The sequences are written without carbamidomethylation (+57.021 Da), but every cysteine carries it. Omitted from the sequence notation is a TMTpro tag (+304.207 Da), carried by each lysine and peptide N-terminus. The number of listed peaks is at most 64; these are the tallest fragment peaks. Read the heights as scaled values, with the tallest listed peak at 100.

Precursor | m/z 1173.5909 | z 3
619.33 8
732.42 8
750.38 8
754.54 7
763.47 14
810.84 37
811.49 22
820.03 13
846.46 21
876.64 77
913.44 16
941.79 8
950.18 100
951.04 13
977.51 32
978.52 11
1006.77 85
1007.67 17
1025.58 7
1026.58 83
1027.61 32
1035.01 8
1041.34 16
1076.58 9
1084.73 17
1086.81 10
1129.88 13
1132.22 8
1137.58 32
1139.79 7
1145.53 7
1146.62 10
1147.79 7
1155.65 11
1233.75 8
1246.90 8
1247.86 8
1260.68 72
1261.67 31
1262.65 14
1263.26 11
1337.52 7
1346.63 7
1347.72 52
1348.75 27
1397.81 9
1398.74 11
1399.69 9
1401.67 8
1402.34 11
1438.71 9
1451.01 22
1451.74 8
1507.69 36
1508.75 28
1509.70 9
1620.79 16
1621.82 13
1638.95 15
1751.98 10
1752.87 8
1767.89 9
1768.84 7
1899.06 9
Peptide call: GQM[Oxidation]IYLPEADSILFLCSPSVMNLDDLTR (firm)
Precursor error: +1.2 ppm | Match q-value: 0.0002 | Protein match: Guanylate cyclase soluble subunit beta-1 (GUCY1B1, Q02153) | Organism: Homo sapiens | Observed mass: 3517.751 Da
Fragment annotation: 619.33 is y5, 750.38 is b4, 754.54 is y13 2+, 763.47 is b11 2+, 810.84 is y14 2+, 820.03 is b12 2+, 846.46 is y7, 876.64 is b13 2+, 913.44 is b5, 950.18 is b14 2+, 977.51 is y8, 978.52 is y8 M+1, 1006.77 is b15 2+, 1026.58 is b6, 1027.61 is b6 M+1, 1041.34 is y18 2+, 1076.58 is y9, 1086.81 is b16 2+, 1145.53 is y10-H2O, 1146.62 is y10-NH3, 1147.79 is y10-NH3 M+1, 1260.68 is y11, 1261.67 is y11 M+1, 1337.52 is b21 2+, 1347.72 is y12, 1348.75 is y12 M+1, 1438.71 is b10, 1451.01 is b23 2+, 1507.69 is y13, 1620.79 is y14, 1638.95 is b12, 1751.98 is b13, 1752.87 is b13 M+1, 1767.89 is y15, 1768.84 is y15 M+1, 1899.06 is b14

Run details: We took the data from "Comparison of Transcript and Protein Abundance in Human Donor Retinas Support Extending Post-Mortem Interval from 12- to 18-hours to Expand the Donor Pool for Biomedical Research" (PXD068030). Sample origin: Homo sapiens. Recorded for this sample: material: retina (macular punch inferior to fovea); mixed in multiplex: post-mortem interval 12 h and 18 h, 7 donors; fraction: high pH fraction 29% acetonitrile. Proteolysis was carried out with trypsin. Note that the data were acquired on Orbitrap Eclipse with CID fragmentation. MS2 resolution: low (0.5 m/z tolerance).